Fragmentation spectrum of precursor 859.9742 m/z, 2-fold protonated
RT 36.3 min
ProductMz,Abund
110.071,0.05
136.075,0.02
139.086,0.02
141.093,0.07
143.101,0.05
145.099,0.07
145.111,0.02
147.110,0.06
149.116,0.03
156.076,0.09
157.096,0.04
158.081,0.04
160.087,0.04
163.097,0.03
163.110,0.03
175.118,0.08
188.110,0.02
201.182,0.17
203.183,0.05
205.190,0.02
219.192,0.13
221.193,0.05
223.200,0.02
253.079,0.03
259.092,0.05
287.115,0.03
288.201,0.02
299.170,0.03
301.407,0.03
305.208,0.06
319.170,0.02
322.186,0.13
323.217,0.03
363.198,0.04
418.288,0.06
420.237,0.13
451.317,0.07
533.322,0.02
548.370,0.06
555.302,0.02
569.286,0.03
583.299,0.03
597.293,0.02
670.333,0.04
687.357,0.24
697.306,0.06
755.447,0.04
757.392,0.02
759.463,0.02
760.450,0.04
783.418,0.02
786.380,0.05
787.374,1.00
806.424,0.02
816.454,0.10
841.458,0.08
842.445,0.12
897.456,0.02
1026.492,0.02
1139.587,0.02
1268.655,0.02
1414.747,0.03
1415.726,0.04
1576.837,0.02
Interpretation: (itraq8)-DYSINELEK(itraq8)
Match confidence: highly likely, 90%
Formula: C62[13C]14H123N17[15N]2O25 | Calculated mass: 1717.9348 Da | Intensity explained: 10% | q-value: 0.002 | Order taken from the database: none
Peak assignments: 136.075 imm Y, 420.237 b1, 451.317 y1, 555.302 a2, 583.299 b2, 670.333 b3, 783.418 b4, 897.456 b5, 1026.492 b6, 1139.587 b7, 1268.655 b8

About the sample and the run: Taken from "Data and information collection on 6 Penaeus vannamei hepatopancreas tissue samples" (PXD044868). The analysed material came from Penaeus vannamei. The sample: material: hepatopancreas; treatment: white spot syndrome virus infection; time: 12 h post infection. Digestion of the proteins employed trypsin. Run on Q Exactive HF.